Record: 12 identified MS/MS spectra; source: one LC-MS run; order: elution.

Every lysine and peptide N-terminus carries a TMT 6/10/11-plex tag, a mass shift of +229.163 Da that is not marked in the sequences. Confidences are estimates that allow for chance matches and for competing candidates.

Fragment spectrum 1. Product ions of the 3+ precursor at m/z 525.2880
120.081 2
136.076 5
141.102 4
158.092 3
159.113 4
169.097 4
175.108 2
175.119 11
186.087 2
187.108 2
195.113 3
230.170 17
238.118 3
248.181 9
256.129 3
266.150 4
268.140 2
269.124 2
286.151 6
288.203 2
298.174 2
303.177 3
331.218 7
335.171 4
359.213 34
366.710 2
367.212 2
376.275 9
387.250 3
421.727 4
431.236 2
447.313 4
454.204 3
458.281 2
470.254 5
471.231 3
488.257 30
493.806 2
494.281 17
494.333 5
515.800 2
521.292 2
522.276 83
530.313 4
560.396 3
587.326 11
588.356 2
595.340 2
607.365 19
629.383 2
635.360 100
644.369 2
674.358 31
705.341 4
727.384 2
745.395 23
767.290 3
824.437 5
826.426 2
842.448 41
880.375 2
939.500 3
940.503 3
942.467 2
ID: EYLPPASVGQQR [near certain]
Calculated monoisotopic mass: 1572.8463 Da; Bond coverage: 11 of 11; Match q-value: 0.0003
Assigned peaks:
136.076	Y immonium
141.102	int. PA-CO
158.092	y1-NH3
159.113	int. SV-CO
169.097	int. PA
175.119	y1
186.087	int. GQ
187.108	int. SV
195.113	int. PP
230.170	cleaved tag
238.118	int. PAS-H2O
256.129	int. PAS
266.150	int. PPA
286.151	y2-NH3
303.177	y2
331.218	a1
359.213	b1
421.727	y8++
431.236	y3
470.254	y9++
471.231	y4-NH3
488.257	y4
494.281	a2
522.276	b2
587.326	y5
607.365	a3
635.360	b3
674.358	y6
727.384	y7-H2O
745.395	y7
824.437	y8-H2O
842.448	y8
939.500	y9

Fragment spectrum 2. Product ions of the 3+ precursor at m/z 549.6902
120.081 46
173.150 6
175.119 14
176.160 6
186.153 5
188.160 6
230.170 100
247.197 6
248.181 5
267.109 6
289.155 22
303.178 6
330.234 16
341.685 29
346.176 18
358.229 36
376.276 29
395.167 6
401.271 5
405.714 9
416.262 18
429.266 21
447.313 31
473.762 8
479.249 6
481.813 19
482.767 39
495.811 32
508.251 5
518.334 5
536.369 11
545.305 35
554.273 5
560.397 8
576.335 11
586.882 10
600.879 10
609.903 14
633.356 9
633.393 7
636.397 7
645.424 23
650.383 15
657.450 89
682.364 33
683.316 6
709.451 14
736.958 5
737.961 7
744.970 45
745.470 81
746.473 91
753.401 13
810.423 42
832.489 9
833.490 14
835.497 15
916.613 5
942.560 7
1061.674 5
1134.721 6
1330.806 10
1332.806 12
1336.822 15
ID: QAFGKPIAK [near certain]
Calculated monoisotopic mass: 1646.0488 Da; Bond coverage: 8 of 8; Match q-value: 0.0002; Protein: Short-chain specific acyl-CoA dehydrogenase, mitochondrial (Arc42, Q9VDT1); Taxon: Drosophila melanogaster
Assigned peaks:
120.081	F immonium
230.170	cleaved tag
330.234	a1
358.229	b1
376.276	y1
401.271	a2
429.266	b2
447.313	y2
495.811	b5++
536.369	y6++
560.397	y3
576.335	b3
600.879	b7++
609.903	y7++
633.356	b4
633.393	int. AFGK
636.397	b8++
645.424	y8++
657.450	y4

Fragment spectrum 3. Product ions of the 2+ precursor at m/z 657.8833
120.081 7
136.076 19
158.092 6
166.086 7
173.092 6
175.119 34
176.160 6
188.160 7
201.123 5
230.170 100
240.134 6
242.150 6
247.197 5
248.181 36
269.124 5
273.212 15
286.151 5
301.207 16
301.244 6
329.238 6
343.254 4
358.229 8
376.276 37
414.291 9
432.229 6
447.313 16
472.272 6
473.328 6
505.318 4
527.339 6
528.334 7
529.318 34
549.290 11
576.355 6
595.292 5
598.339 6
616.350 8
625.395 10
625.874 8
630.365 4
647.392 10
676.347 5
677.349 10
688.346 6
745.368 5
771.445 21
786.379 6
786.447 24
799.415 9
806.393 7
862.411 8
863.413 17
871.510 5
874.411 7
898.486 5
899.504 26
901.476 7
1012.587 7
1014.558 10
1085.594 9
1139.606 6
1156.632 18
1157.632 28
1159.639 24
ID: ALDELQLQR [near certain]
Calculated monoisotopic mass: 1313.7506 Da; Bond coverage: 7 of 8; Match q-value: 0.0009
Assigned peaks:
158.092	y1-NH3
175.119	y1
230.170	cleaved tag
273.212	a1
286.151	y2-NH3
301.207	b1
414.291	b2
529.318	b3
771.445	b5
786.447	y6
871.510	a6
899.504	b6
901.476	y7
1012.587	b7
1014.558	y8

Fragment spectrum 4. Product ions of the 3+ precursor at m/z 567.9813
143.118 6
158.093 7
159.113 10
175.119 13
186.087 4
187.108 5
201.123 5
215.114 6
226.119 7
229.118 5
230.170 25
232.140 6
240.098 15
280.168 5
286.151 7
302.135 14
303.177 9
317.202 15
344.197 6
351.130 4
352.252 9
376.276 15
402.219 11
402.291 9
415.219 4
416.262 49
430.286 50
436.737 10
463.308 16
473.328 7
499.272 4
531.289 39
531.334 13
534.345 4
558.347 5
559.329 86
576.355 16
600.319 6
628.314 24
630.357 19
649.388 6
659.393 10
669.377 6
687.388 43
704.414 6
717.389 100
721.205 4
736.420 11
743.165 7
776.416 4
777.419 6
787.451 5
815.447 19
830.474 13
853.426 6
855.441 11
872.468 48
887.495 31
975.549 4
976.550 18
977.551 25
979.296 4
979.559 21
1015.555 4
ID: SLEQQGISVDLAGR [near certain]
Calculated monoisotopic mass: 1700.9260 Da; Bond coverage: 13 of 13; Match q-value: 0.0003; Protein: Protein transport protein Sec31A (Sec31, A0A0B4LEZ1); Taxon: Drosophila melanogaster
Assigned peaks:
158.093	y1-NH3
159.113	int. SV-CO
175.119	y1
186.087	int. QG
187.108	int. SV
201.123	int. IS
215.114	y2-NH3
229.118	int. DL
230.170	cleaved tag
232.140	y2
286.151	y3-NH3
302.135	int. SVD
303.177	y3
317.202	b1
402.291	a2
415.219	int. ISVD
416.262	y4
430.286	b2
499.272	y10-H2O++
531.289	y5
531.334	a3
559.329	b3
628.314	y12-NH3++
630.357	y6
659.393	a4
669.377	b4-H2O
687.388	b4
717.389	y7
787.451	a5
815.447	b5
830.474	y8
855.441	b6-NH3
872.468	b6
887.495	y9
1015.555	y10

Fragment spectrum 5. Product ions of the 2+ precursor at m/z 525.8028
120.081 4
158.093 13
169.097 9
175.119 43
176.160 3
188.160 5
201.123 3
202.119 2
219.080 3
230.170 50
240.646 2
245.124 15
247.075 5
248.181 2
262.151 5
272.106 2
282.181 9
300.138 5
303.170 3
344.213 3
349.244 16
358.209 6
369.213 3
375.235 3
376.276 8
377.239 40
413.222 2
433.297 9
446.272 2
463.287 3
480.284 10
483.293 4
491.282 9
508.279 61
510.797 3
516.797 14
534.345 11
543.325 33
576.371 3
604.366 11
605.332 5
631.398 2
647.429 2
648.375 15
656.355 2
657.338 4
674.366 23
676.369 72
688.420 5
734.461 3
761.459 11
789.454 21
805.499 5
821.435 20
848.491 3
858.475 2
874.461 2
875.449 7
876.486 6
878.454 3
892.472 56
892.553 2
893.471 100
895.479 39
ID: FMPALSR [near certain]
Calculated monoisotopic mass: 1049.5895 Da; Bond coverage: 6 of 6; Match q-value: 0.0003; Protein: von Willebrand factor A domain-containing protein 8 (c12.2, M9PHH0); Taxon: Drosophila melanogaster
Assigned peaks:
120.081	F immonium
158.093	y1-NH3
169.097	int. PA
175.119	y1
201.123	int. LS
230.170	cleaved tag
245.124	y2-NH3
262.151	y2
282.181	int. PAL
300.138	int. MPA
349.244	a1
358.209	y3-NH3
369.213	int. PALS
375.235	y3
377.239	b1
413.222	int. MPAL
446.272	y4
480.284	a2
508.279	b2
516.797	precursor-H2O++
543.325	y5
605.332	b3
648.375	a4
656.355	y6-H2O
657.338	y6-NH3
674.366	y6
676.369	b4
761.459	a5
789.454	b5
848.491	a6
858.475	b6-H2O
876.486	b6

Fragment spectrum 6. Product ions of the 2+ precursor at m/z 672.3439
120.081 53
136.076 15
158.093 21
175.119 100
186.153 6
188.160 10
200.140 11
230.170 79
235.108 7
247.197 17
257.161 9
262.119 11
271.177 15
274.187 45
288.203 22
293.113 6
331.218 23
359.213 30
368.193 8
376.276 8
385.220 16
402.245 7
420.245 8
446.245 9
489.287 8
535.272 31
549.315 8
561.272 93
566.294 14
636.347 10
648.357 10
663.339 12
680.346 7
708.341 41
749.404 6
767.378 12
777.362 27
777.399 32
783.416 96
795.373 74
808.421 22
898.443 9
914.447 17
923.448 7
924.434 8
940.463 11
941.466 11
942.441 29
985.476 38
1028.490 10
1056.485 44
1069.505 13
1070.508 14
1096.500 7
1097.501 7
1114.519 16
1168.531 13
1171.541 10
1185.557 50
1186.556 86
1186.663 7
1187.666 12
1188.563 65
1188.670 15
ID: ESDFSFNIR [near certain]
Calculated monoisotopic mass: 1342.6720 Da; Bond coverage: 8 of 8; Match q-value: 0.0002; Protein: Axotactin (axo, M9PE65); Taxon: Drosophila melanogaster
Assigned peaks:
120.081	F immonium
158.093	y1-NH3
175.119	y1
230.170	cleaved tag
235.108	int. FS
262.119	int. FN
271.177	y2-NH3
288.203	y2
331.218	a1
359.213	b1
385.220	y3-NH3
402.245	y3
446.245	b2
549.315	y4
561.272	b3
636.347	y5
663.339	precursor-H2O++
680.346	a4
708.341	b4
767.378	a5
777.362	b5-H2O
783.416	y6
795.373	b5
898.443	y7
914.447	a6
924.434	b6-H2O
942.441	b6
985.476	y8
1028.490	a7
1056.485	b7

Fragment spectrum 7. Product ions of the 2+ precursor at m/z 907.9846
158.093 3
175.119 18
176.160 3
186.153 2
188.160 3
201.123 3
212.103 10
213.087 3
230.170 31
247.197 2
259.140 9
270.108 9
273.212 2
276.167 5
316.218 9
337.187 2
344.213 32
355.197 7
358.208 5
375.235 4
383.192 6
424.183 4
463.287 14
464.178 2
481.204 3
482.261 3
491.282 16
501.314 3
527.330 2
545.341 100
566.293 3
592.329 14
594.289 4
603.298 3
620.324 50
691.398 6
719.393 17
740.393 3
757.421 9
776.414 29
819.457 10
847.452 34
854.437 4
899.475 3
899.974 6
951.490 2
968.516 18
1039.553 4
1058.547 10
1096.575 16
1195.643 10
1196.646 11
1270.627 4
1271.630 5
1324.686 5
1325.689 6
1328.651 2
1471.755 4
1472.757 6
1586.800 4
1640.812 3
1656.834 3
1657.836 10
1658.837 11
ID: NFEVGAPNPDGIVTR [near certain]
Calculated monoisotopic mass: 1813.9526 Da; Bond coverage: 11 of 14; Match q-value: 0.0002; Protein: MIP06012p (CG10135, Q9VG26); Taxon: Drosophila melanogaster
Assigned peaks:
158.093	y1-NH3
175.119	y1
201.123	int. VT
212.103	int. PN
213.087	int. PD
230.170	cleaved tag
259.140	y2-NH3
270.108	int. PDG
276.167	y2
316.218	a1
344.213	b1
358.208	y3-NH3
375.235	y3
383.192	int. PDGI
424.183	int. PNPD
463.287	a2
481.204	int. PNPDG
482.261	int. PDGIV
491.282	b2
527.330	y5-H2O
545.341	y5
592.329	a3
594.289	int. PNPDGI
603.298	b3-NH3
620.324	b3
691.398	a4
719.393	b4
740.393	y7-NH3
757.421	y7
776.414	b5
819.457	a6
847.452	b6
854.437	y8-NH3
899.475	precursor-NH3++
899.974	precursor-NH3++ 13C
951.490	y9-NH3
968.516	y9
1039.553	y10
1058.547	b8
1096.575	y11
1195.643	y12
1196.646	y12 13C
1270.627	b10
1271.630	b10 13C
1324.686	y13
1325.689	y13 13C
1471.755	y14
1472.757	y14 13C

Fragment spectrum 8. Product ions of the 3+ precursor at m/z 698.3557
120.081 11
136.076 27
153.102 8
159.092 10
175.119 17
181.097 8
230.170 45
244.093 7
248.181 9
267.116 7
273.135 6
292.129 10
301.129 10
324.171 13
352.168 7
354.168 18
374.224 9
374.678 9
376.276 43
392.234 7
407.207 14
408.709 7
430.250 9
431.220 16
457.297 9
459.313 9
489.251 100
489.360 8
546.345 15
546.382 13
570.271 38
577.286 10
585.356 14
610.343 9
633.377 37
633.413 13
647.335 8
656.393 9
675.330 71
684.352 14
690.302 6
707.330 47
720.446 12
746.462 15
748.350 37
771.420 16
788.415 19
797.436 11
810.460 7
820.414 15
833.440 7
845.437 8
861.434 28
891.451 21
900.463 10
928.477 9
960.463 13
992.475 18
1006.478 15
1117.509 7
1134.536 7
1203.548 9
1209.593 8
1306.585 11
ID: EAM(+15.99)GNIMYQLSSM(+15.99)K [near certain]
Calculated monoisotopic mass: 2092.0409 Da; Bond coverage: 8 of 13; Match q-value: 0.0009; Protein: V-type proton ATPase catalytic subunit A isoform 2 (Vha68-2, Q27331); Taxon: Drosophila melanogaster
Assigned peaks:
136.076	Y immonium
230.170	cleaved tag
376.276	y1
430.250	b2
459.313	y2-CH4SO
546.345	y3-CH4SO
577.286	b3
610.343	y3
633.377	y4-CH4SO
684.352	b5-CH4SO
746.462	y5-CH4SO
748.350	b5
797.436	b6-CH4SO
810.460	y5
833.440	a6
861.434	b6
928.477	b7-CH4SO
992.475	b7
Likely interfering peptide: GSDWLGDQDAIHYMTR/3 at m/z 698.67, with y1 175.119, b2 374.224, y3 407.207, b3 489.251, y4 570.271, b4 675.330, y5 707.330, b5 788.415, y6 820.414, b6 845.437, y7 891.451, b7 960.463, y8 1006.478, y9 1134.536, b9 1203.548, y11 1306.585

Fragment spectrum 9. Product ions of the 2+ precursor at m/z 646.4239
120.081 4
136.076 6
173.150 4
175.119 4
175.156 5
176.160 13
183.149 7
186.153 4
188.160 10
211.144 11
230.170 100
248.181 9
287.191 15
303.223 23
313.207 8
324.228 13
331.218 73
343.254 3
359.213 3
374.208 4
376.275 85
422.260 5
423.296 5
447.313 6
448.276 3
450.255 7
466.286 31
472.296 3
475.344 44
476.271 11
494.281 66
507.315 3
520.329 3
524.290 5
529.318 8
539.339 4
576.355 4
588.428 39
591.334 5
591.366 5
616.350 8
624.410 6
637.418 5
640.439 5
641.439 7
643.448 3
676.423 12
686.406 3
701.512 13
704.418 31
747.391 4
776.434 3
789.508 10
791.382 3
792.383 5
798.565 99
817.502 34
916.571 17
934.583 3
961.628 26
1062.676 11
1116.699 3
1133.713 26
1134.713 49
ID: TYPLLVK [near certain]
Calculated monoisotopic mass: 1290.8317 Da; Bond coverage: 6 of 6; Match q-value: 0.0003; Protein: Tubulin-specific chaperone E (Tbce, A1Z6J5); Taxon: Drosophila melanogaster
Assigned peaks:
136.076	Y immonium
183.149	int. PL-CO
211.144	int. PL
230.170	cleaved tag
303.223	a1
324.228	int. PLL
331.218	b1
374.208	int. YPL
376.275	y1
423.296	int. PLLV
466.286	a2
475.344	y2
476.271	b2-H2O
494.281	b2
588.428	y3
591.334	b3
637.418	precursor-H2O++
676.423	a4
686.406	b4-H2O
701.512	y4
704.418	b4
789.508	a5
798.565	y5
817.502	b5
916.571	b6
961.628	y6

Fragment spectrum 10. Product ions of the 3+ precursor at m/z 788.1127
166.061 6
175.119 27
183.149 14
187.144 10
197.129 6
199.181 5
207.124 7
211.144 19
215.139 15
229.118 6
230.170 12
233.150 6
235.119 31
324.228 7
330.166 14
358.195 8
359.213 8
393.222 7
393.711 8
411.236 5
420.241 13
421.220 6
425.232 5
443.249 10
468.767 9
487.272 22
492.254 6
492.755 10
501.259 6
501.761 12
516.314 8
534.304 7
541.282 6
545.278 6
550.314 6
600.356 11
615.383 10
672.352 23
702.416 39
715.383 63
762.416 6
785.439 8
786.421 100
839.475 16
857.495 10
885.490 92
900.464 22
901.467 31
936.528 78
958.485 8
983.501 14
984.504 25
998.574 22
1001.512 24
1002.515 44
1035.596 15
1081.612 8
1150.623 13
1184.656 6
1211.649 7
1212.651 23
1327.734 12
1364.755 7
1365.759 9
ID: EQIDAVITLDVPHSVIIDR [near certain]
Calculated monoisotopic mass: 2361.3107 Da; Bond coverage: 15 of 18; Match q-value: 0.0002; Protein: GTP:AMP phosphotransferase, mitochondrial (Ak3, Q9VGU6); Taxon: Drosophila melanogaster
Assigned peaks:
175.119	y1
187.144	int. IT-CO
197.129	int. VP
207.124	int. PH-CO
215.139	int. IT
229.118	int. ID
230.170	cleaved tag
235.119	int. PH
330.166	int. TLD
359.213	b1
411.236	y7-H2O++
420.241	y7++
421.220	int. VPHS
443.249	int. ITLD
468.767	y8++
487.272	b2
516.314	y4
534.304	int. PHSVI
600.356	b3
615.383	y5
702.416	y6
715.383	b4
786.421	b5
839.475	y7
857.495	a6
885.490	b6
936.528	y8
998.574	b7
1035.596	y9
1081.612	b8-H2O
1150.623	y10
1327.734	b10
1364.755	y12
1365.759	y12 13C

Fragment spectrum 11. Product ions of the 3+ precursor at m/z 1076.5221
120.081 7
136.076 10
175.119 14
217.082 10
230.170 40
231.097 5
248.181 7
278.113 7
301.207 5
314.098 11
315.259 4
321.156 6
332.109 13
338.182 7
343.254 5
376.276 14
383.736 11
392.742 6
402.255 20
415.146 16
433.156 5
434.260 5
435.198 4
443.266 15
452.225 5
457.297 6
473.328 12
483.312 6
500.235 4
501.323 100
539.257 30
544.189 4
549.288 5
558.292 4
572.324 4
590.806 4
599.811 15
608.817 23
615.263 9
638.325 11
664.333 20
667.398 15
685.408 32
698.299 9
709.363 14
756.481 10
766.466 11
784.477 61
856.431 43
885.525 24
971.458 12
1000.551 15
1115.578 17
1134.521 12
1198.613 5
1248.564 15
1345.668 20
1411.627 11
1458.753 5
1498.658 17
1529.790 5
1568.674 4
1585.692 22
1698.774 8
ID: ATVPSVTDDTELALSSYNYDFAVSNYR [near certain]
Calculated monoisotopic mass: 3226.5509 Da; Bond coverage: 24 of 26; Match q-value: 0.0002
Assigned peaks:
120.081	F immonium
136.076	Y immonium
175.119	y1
217.082	int. TD
230.170	cleaved tag
231.097	int. TE
278.113	int. YN
301.207	b1
314.098	int. TDD-H2O
321.156	y2-NH3
332.109	int. TDD
338.182	y2
402.255	b2
433.156	int. TDDT
435.198	y3-NH3
452.225	y3
473.328	a3
483.312	b3-H2O
500.235	int. PSVTD
501.323	b3
539.257	y4
615.263	int. PSVTDD
638.325	y5
667.398	b5-H2O
685.408	b5
709.363	y6
756.481	a6
766.466	b6-H2O
784.477	b6
856.431	y7
885.525	b7
971.458	y8
1000.551	b8
1115.578	b9
1134.521	y9
1198.613	b10-H2O
1248.564	y10
1345.668	b11
1411.627	y11
1458.753	b12
1498.658	y12
1529.790	b13
1568.674	y13-NH3
1585.692	y13
1698.774	y14

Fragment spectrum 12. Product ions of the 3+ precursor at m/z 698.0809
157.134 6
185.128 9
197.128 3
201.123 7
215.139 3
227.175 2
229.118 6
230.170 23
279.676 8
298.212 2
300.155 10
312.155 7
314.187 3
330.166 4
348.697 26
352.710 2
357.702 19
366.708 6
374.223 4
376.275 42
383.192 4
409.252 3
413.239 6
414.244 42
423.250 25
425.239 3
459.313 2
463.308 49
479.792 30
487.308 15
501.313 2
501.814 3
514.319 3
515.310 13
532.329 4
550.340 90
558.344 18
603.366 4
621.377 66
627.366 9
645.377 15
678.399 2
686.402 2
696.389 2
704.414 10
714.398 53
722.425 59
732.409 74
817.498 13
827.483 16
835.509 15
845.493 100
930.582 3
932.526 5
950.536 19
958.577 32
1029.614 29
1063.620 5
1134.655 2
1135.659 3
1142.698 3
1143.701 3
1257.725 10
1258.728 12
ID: GSLASSLLALDLTASSK [near certain]
Calculated monoisotopic mass: 2091.2193 Da; Bond coverage: 15 of 16; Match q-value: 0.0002; Protein: UDP-glucose:glycoprotein glucosyltransferase (Uggt, Q09332); Taxon: Drosophila melanogaster
Assigned peaks:
157.134	int. LA-CO
185.128	int. LA
197.128	int. LT-H2O
201.123	int. SL
215.139	int. LT
227.175	int. LL
229.118	int. LD
230.170	cleaved tag
298.212	int. LLA
300.155	int. ALD
312.155	int. DLT-H2O
330.166	int. DLT
352.710	y5-H2O++
374.223	b2
376.275	y1
409.252	y6-H2O++
413.239	int. LALD
459.313	a3
463.308	y2
487.308	b3
532.329	y3-H2O
550.340	y3
558.344	b4
603.366	y4-H2O
621.377	y4
627.366	b5-H2O
645.377	b5
704.414	y5-H2O
714.398	b6-H2O
722.425	y5
732.409	b6
817.498	y6-H2O
827.483	b7-H2O
835.509	y6
845.493	b7
930.582	a8
932.526	y7-H2O
950.536	y7
958.577	b8
1029.614	b9
1063.620	y8
1134.655	y9
1135.659	y9 13C
1142.698	b10
1143.701	b10 13C
1257.725	b11
1258.728	b11 13C

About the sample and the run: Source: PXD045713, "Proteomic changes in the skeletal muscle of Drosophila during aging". Sampled organism(s): Drosophila melanogaster. Sample conditions: run type: fraction series; strain: w1118; material: thorax (skeletal muscle), male; mixed conditions: age 1 week and 8 weeks; fraction: 13. Digestion protease: trypsin. Instrument: Orbitrap Fusion; fragmentation: HCD.